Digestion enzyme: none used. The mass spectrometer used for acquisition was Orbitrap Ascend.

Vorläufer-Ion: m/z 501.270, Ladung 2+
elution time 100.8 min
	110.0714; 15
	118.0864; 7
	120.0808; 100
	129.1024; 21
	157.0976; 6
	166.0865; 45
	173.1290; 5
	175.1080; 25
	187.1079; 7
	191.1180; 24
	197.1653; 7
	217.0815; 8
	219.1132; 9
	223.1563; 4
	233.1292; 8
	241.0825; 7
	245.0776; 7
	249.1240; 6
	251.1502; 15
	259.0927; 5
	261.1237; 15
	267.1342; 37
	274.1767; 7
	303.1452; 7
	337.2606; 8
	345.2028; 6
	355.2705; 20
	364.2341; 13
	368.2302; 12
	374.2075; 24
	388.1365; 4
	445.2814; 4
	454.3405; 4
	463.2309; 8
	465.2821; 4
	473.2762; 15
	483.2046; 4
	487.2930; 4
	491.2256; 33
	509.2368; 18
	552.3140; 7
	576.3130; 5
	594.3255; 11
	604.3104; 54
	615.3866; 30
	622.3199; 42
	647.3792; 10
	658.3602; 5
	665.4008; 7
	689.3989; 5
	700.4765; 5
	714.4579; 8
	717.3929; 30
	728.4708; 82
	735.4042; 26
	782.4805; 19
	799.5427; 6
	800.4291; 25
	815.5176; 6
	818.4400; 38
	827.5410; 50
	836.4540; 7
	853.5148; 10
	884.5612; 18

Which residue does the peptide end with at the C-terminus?
The residue is phenylalanine (F).

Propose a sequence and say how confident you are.
EELHLITF
Certainty: firm
Runners-up: none in contention

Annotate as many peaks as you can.
110.0714 [H immonium]; 120.0808 [F immonium]; 166.0865 [y1]; 223.1563 [int(LH-28)]; 241.0825 [b2-18]; 249.1240 [y2-18]; 251.1502 [int(LH)]; 259.0927 [b2]; 267.1342 [y2]; 364.2341 [int(LHL)]; 465.2821 [int(HLIT)]; 491.2256 [b4-18]; 509.2368 [b4]; 594.3255 [a5]; 604.3104 [b5-18]; 622.3199 [b5]; 717.3929 [b6-18]; 735.4042 [b6]; 818.4400 [b7-18]; 836.4540 [b7]

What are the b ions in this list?
b2, b4, b5, b6 and b7.